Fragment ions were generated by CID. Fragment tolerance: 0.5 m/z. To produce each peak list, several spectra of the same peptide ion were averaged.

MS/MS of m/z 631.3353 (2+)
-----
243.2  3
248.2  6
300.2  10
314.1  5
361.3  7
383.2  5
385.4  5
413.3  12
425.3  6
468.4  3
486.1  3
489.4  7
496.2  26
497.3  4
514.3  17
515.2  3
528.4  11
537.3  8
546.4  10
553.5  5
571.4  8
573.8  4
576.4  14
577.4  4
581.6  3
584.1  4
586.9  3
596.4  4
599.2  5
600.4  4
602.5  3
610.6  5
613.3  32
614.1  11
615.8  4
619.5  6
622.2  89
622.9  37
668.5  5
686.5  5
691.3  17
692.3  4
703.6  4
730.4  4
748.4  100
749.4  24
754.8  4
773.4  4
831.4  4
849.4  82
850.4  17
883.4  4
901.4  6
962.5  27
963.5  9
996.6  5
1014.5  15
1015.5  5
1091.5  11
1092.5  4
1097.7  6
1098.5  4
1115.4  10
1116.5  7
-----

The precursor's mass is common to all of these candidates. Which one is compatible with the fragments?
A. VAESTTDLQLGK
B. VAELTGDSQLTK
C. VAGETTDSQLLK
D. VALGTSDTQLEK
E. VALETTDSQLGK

Best fit: B
Matches (b and y ions) = 6 for A, 21 for B, 5 for C, 5 for D and 12 for E.

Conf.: 0.99
Ions assigned: 748.4: y7 | 622.2: p-18^2+ | 849.4: y8 | 962.5: y9 | 496.2: b5-18 | 749.4: y7 isotope | 691.3: y6 | 850.4: y8 isotope | 514.3: b5 | 1014.5: b10 | 576.4: y5 | 413.3: b4 | 1091.5: y10 | 546.4: y10^2+ | 300.2: b3 | 963.5: y9 isotope | 537.3: y10-18^2+ | 571.4: b6 | 489.4: y4 | 361.3: y3 | 901.4: b9 | 248.2: y2 | 425.3: y8^2+ | 996.6: b10-18 | 1015.5: b10 isotope | 577.4: y5 isotope | 730.4: y7-18 | 883.4: b9-18 | 773.4: b8 | 831.4: y8-18 | 692.3: y6 isotope | 1092.5: y10 isotope | 515.2: b5 isotope